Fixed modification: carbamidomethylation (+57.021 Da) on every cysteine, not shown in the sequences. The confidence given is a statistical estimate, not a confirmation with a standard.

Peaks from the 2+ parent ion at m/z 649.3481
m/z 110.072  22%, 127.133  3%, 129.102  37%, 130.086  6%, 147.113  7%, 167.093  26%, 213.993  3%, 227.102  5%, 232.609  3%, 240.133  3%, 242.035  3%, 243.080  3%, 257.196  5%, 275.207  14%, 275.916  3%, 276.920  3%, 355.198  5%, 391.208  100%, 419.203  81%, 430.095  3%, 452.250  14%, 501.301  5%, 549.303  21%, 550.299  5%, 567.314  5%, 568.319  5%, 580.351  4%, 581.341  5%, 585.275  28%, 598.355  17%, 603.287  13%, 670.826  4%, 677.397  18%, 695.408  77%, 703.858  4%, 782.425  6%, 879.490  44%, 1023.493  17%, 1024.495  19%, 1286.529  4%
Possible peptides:
- [-17.0265]-QIGHPSPPPEKK | 99%
Elemental formula: C59H92N16O17
Calculated monoisotopic mass: 1296.6826 Da
Matched intensity: 86%
Backbone bonds with an ion: 6 of 11
Observed mass: 1296.682 Da
Order taken from the database: Q1-H4, P5-S6, P9-E10
Peak labels: a4 = 391.208 | b4 = 419.203 | y6 = 695.408 | y8 = 879.490 | y1-H2O = 129.102 | b6-H2O = 585.275 | Imm-H = 110.072 | internal PPPEK = 549.303 | b10 13C = 1024.495 | y6-H2O = 677.397 | y5 = 598.355 | b10 = 1023.493 | internal PPEK = 452.250 | y2 = 275.207 | b6 = 603.287 | y1 = 147.113 | y1-NH3 = 130.086 | internal PEK = 355.198 | y2-H2O = 257.196 | y4 = 501.301 | internal PE = 227.102

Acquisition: The sample was sourced from Homo sapiens. Protein cleavage by trypsin. Fragmented using HCD.